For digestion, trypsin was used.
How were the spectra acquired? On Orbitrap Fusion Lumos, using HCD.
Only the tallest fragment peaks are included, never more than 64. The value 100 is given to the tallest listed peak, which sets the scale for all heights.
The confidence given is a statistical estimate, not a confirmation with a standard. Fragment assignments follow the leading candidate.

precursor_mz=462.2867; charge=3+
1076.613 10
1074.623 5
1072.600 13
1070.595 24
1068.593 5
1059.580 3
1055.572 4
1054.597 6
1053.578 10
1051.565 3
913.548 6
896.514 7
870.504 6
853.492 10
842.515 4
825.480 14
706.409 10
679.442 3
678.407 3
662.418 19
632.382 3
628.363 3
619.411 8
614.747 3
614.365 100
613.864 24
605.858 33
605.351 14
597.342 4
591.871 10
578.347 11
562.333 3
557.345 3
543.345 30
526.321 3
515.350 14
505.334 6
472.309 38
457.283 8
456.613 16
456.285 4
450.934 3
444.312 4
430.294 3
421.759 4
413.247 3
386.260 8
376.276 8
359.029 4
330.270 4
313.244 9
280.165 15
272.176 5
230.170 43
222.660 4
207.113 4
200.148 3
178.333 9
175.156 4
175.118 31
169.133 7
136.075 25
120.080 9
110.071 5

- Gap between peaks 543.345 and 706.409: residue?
  The observed gap, 163.064, agrees with the residue mass of tyrosine (Y), 163.063.

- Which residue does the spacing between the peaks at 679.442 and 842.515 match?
  gap=163.073; residue=tyrosine (Y); residue mass=163.063

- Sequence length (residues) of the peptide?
  7 amino acid residues.

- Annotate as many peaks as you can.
  120.080 [Imm-F], 136.075 [Imm-Y], 175.118 [y1], 230.170 [tag ion], 272.176 [b3(2+)], 413.247 [y4-NH3(2+)], 421.759 [y4(2+)], 444.312 [a2], 456.285 [parent-H2O(3+)], 456.613 [parent-NH3(3+)], 457.283 [y5(2+)], 472.309 [b2], 515.350 [a3], 526.321 [b3-NH3], 543.345 [b3], 662.418 [y3-NH3], 679.442 [y3], 706.409 [b4], 825.480 [y4-NH3], 842.515 [y4], 896.514 [y5-NH3], 913.548 [y5]

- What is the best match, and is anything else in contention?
  1) NK(tmt)AYFK(tmt)R - 0.95

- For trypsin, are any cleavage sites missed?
  2 missed, following K2 and K6.